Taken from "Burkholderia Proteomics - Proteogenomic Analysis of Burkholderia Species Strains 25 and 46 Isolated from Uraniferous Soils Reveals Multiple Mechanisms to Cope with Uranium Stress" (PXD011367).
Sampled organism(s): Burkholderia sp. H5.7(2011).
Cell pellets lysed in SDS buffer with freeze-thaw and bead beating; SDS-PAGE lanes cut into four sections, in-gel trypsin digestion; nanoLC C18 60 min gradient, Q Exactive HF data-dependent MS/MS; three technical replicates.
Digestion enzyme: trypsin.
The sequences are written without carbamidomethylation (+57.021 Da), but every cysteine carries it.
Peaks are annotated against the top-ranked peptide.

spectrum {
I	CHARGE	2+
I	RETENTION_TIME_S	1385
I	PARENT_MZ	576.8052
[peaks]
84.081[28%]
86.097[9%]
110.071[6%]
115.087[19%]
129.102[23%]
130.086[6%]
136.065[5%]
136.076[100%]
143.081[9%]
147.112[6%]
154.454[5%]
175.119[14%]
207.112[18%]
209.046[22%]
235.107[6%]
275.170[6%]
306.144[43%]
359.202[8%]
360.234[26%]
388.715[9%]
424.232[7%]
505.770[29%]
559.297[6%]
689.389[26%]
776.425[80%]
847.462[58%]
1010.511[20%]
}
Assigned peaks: 175.119 is y1 | 360.234 is y3 | 689.389 is y6 | 776.425 is y7 | 388.715 is y7^2 | 847.462 is y8 | 424.232 is y8^2 | 1010.511 is y9 | 505.770 is y9^2 | 143.081 is b2 | 306.144 is b3 | 115.087 is a2 | 207.112 is internal AY-CO | 235.107 is internal AY | 84.081 is imm(K-NH3) | 86.097 is imm(L/I) | 136.076 is imm(Y)
Proposed peptide: AAYASITDKGR
Posterior probability: 0.99
Formula: C49H81N15O17 | Monoisotopic mass: 1151.5935 Da | Bonds covered: 6 of 10 | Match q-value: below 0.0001 | Precursor neutral mass: 1151.596 Da